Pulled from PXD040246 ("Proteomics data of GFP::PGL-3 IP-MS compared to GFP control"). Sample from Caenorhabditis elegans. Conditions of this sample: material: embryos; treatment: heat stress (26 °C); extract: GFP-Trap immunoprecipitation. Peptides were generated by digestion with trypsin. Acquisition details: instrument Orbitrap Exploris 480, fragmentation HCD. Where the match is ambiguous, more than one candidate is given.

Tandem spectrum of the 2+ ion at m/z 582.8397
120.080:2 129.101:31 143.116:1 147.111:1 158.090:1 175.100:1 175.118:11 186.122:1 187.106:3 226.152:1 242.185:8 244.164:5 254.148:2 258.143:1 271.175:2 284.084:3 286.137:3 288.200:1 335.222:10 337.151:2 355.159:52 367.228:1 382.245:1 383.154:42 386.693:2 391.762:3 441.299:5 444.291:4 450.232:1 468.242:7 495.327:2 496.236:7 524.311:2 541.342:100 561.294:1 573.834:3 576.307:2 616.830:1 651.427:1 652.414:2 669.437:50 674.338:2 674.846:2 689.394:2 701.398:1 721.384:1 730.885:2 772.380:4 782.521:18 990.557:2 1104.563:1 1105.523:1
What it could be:
1. [Gln->pyro-Glu]-QGDVIKPGVIR (prob. 0.99)
Mods: cyclisation to pyroglutamate on the N-terminus; Formula: C52H89N15O15; Calculated mass: 1163.6663 Da; Mass error: -1.2 ppm; Backbone bonds with an ion: 7 of 10; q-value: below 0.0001; Protein match: DNaJ domain (Prokaryotic heat shock protein) (dnj-19, O16303); Position in protein: 327-337; Protein's organism: Caenorhabditis elegans; Precursor neutral mass: 1163.665 Da; Stretches of unproven order: Q1-D3, G8-V9
Ion assignments:
158.09: y1-NH3
175.12: y1
226.15: int(KP)
242.19: int(IK)
254.15: int(PGV)
271.18: y5²⁺
284.08: b3
288.20: y2
335.22: y6²⁺
355.16: a4
382.25: int(KPGV)
383.15: b4
391.76: y7²⁺
441.30: y8²⁺
444.29: y4
468.24: a5
496.24: b5
524.31: y5-NH3
541.34: y5
573.83: prec-H2O²⁺
652.41: y6-NH3
669.44: y6
721.38: b7
782.52: y7
990.56: b10